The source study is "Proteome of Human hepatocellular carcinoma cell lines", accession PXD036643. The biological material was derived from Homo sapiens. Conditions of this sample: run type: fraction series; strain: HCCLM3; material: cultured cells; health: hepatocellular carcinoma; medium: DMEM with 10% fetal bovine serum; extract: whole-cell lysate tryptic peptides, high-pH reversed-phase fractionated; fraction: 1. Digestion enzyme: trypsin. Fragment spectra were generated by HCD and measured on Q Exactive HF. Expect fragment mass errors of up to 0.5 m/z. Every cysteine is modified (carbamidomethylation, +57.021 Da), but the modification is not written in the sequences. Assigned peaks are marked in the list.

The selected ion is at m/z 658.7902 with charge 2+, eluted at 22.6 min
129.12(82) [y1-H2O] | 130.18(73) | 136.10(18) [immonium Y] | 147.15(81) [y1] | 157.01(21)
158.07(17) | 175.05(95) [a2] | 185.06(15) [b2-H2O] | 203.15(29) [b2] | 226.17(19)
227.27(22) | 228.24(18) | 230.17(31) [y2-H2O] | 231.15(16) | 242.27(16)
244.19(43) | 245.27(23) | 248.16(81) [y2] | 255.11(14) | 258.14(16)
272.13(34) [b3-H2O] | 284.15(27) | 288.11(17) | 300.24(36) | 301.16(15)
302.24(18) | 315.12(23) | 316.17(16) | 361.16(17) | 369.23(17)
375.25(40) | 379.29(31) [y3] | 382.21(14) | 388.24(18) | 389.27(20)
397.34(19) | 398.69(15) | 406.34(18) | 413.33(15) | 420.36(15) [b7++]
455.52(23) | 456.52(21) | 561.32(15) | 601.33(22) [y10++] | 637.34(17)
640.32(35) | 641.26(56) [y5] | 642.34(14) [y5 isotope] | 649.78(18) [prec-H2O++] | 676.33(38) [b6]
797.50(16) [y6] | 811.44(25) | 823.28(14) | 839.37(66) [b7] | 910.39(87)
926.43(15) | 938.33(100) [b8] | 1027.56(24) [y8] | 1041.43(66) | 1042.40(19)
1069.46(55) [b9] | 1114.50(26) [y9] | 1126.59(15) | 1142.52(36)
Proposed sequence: DSSDDRYVMTK
Confidence: 0.99
Alternative assignments: none
Backbone bonds with an ion: 9 of 10
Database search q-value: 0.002
Protein's organism: Homo sapiens
Order not shown by the fragments: none